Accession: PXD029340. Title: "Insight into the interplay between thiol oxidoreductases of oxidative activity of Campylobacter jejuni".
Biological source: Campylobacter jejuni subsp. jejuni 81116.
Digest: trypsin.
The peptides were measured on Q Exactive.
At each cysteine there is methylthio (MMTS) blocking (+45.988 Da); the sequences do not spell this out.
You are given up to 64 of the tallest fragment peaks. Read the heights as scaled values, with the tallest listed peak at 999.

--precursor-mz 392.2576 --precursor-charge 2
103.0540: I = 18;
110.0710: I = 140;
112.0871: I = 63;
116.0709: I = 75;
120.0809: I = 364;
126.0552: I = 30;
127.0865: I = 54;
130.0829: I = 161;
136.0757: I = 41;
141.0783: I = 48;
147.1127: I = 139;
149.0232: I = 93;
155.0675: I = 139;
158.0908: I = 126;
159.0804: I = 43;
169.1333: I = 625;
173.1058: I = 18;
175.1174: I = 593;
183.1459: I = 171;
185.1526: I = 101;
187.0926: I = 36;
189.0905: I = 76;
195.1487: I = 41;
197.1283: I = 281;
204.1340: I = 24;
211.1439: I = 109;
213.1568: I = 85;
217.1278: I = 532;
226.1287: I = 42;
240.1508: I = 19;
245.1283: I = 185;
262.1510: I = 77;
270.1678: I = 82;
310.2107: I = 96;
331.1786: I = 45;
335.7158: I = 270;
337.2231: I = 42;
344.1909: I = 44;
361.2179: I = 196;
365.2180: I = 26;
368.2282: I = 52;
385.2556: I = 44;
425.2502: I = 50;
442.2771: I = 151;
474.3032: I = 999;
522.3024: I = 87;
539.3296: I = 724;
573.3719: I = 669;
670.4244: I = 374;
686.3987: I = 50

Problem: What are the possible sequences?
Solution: IPVLVSR (99%)

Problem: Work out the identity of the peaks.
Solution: 175.1174 y(1) | 262.1510 y(2) | 361.2179 y(3) | 474.3032 y(4) | 573.3719 y(5) | 670.4244 y(6) | 335.7158 y(6)²⁺ | 211.1439 b(2) | 310.2107 b(3) | 158.0908 y(1)-NH3 | 344.1909 y(3)-NH3 | 169.1333 int(PV-CO) | 197.1283 int(PV) | 112.0871 imm. R-NH3

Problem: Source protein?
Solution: Sulfur carrier protein FdhD (fdhD, A0A625JJ56), residues 216 to 222.

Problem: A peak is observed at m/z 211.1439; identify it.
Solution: m/z 211.1439 is b(2): the first 2 residues (IP), charge 1+.